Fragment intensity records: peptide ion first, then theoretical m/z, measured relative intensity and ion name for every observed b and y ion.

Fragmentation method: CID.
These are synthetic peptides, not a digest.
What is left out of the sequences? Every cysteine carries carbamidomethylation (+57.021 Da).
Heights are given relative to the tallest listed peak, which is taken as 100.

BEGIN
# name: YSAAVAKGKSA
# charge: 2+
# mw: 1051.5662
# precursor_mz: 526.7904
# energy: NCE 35
m/e | Abundance (%) | ion
----- | ----- | -----
561.336 | 100 | y6
401.743 | 78 | y9(2+)
482.267 | 75 | b10(2+)
660.404 | 64 | y7
876.494 | 39 | b9
802.478 | 37 | y9
731.441 | 37 | y8
492.245 | 33 | b5
393.177 | 33 | b4
490.298 | 30 | y5
438.751 | 27 | b9(2+)
362.203 | 24 | y4
445.259 | 21 | y10(2+)
322.140 | 17 | b3
251.103 | 16 | b2
563.282 | 10 | b6
366.224 | 9 | y8(2+)
177.087 | 9 | y2
305.182 | 7 | y3
889.510 | 6 | y10
330.706 | 6 | y7(2+)
691.377 | 5 | b7
748.399 | 2 | b8
963.526 | 1 | b10
346.192 | 1 | b7(2+)
END

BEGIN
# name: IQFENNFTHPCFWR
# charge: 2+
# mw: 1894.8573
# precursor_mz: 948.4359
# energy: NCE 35
m/e | Abundance (%) | ion
----- | ----- | -----
765.350 | 100 | y5
1131.522 | 36 | b9
827.865 | 30 | y12(2+)
902.409 | 26 | y6
1003.457 | 19 | y7
1150.525 | 8 | y8
1378.611 | 7 | y10
1264.568 | 6 | y9
689.809 | 5 | y10(2+)
1654.722 | 4 | y12
668.297 | 4 | y4
893.415 | 3 | b7
508.267 | 3 | y3
746.347 | 3 | b6
1507.654 | 3 | y11
1721.753 | 3 | b13
891.894 | 3 | y13(2+)
361.198 | 2 | y2
1535.674 | 2 | b12
754.330 | 2 | y11(2+)
1388.605 | 2 | b11
994.463 | 2 | b8
389.218 | 1 | b3
518.261 | 1 | b4
1228.575 | 1 | b10
632.304 | 1 | b5
768.340 | 1 | b12(2+)
502.232 | 1 | y7(2+)
861.380 | 1 | b13(2+)
566.265 | 1 | b9(2+)
END

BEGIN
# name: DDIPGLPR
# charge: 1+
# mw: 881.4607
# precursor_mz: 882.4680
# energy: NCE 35
m/e | Abundance (%) | ion
----- | ----- | -----
652.414 | 100 | y6
767.441 | 15 | y7
539.330 | 4 | y5
442.277 | 1 | y4
498.219 | 1 | b5
272.172 | 1 | y2
441.198 | 1 | b4
708.356 | 1 | b7
611.304 | 1 | b6
END

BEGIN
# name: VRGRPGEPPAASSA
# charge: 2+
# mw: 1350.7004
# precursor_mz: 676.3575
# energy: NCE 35
m/e | Abundance (%) | ion
----- | ----- | -----
600.299 | 100 | y7
752.416 | 48 | b7
631.834 | 26 | b13(2+)
623.374 | 26 | b6
1096.538 | 19 | y12
883.416 | 16 | y10
626.823 | 12 | y13(2+)
469.299 | 9 | b4
588.318 | 8 | b12(2+)
509.283 | 7 | b10(2+)
256.177 | 7 | b2
544.802 | 5 | b11(2+)
566.352 | 4 | b5
473.764 | 4 | b9(2+)
548.773 | 4 | y12(2+)
849.469 | 4 | b8
503.246 | 3 | y6
376.712 | 3 | b7(2+)
1017.559 | 2 | b10
406.193 | 1 | y5
786.363 | 1 | y9
1039.517 | 1 | y11
520.262 | 1 | y11(2+)
264.119 | 1 | y3
1088.596 | 1 | b11
1175.628 | 1 | b12
425.238 | 1 | b8(2+)
END